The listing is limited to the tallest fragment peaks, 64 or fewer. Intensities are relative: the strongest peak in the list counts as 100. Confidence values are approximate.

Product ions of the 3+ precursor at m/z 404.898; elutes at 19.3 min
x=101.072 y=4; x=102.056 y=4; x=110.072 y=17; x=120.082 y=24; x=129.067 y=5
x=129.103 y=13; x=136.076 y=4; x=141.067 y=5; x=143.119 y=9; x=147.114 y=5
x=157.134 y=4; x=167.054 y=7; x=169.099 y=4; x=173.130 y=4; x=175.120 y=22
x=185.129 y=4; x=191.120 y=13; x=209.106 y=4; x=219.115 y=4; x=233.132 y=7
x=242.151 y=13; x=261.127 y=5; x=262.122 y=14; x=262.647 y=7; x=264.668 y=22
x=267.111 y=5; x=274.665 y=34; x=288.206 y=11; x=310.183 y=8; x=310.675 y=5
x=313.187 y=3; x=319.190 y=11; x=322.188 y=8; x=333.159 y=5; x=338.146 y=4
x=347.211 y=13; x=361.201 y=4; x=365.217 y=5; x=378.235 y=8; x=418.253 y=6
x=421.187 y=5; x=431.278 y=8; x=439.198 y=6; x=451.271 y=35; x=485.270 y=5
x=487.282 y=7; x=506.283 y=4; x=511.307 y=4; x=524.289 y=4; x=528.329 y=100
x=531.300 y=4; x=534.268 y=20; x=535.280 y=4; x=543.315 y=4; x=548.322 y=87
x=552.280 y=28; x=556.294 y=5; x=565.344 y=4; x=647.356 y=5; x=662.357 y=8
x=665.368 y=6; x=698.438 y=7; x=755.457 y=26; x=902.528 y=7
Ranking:
#1 IAHETLPYLR, 99%
Theoretical neutral mass: 1211.6663 Da | Matched intensity: 41% | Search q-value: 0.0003 | Protein match: histidine kinase (DEACI_1336, A0A8S0VWB6) | Taxon: Acididesulfobacillus acetoxydans | Order taken from the database: I1-A2, E4-T5
Interpreted peaks:
x=101.072 y=4 unknown; x=102.056 y=4 immonium E; x=110.072 y=17 immonium H; x=120.082 y=24 unknown; x=129.067 y=5 unknown
x=129.103 y=13 unknown; x=136.076 y=4 immonium Y; x=141.067 y=5 unknown; x=143.119 y=9 unknown; x=147.114 y=5 unknown
x=157.134 y=4 a2; x=167.054 y=7 unknown; x=169.099 y=4 unknown; x=173.130 y=4 unknown; x=175.120 y=22 y1
x=185.129 y=4 b2; x=191.120 y=13 unknown; x=209.106 y=4 unknown; x=219.115 y=4 unknown; x=233.132 y=7 unknown
x=242.151 y=13 unknown; x=261.127 y=5 unknown; x=262.122 y=14 unknown; x=262.647 y=7 unknown; x=264.668 y=22 unknown
x=267.111 y=5 unknown; x=274.665 y=34 y4++; x=288.206 y=11 y2; x=310.183 y=8 unknown; x=310.675 y=5 unknown
x=313.187 y=3 unknown; x=319.190 y=11 unknown; x=322.188 y=8 b3; x=333.159 y=5 unknown; x=338.146 y=4 internal-AHE
x=347.211 y=13 unknown; x=361.201 y=4 unknown; x=365.217 y=5 unknown; x=378.235 y=8 unknown; x=418.253 y=6 unknown
x=421.187 y=5 unknown; x=431.278 y=8 unknown; x=439.198 y=6 internal-AHET; x=451.271 y=35 y3; x=485.270 y=5 unknown
x=487.282 y=7 unknown; x=506.283 y=4 unknown; x=511.307 y=4 unknown; x=524.289 y=4 a5; x=528.329 y=100 unknown
x=531.300 y=4 y4-NH3; x=534.268 y=20 b5-H2O; x=535.280 y=4 unknown; x=543.315 y=4 unknown; x=548.322 y=87 y4
x=552.280 y=28 b5; x=556.294 y=5 unknown; x=565.344 y=4 unknown; x=647.356 y=5 b6-H2O; x=662.357 y=8 unknown
x=665.368 y=6 b6; x=698.438 y=7 unknown; x=755.457 y=26 unknown; x=902.528 y=7 unknown
Likely co-fragmented peptide: AGLAFGGIPAGKR (3+), giving b2 129.067, b3 242.151, b4 313.187, y4 431.278, y5 528.329, y7 698.438, y8 755.457, y9 902.528

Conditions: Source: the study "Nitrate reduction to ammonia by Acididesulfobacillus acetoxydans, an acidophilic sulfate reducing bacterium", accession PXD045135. Material from Acididesulfobacillus acetoxydans was analysed. Recorded for this sample: strain: DSM 29876; material: cells; medium: anoxic basal medium with glycerol and yeast extract; time: mid-exponential phase; treatment: nitrate as electron acceptor (20 mM nitrate). Proteolysis: trypsin. Setup: Orbitrap Exploris 480, HCD.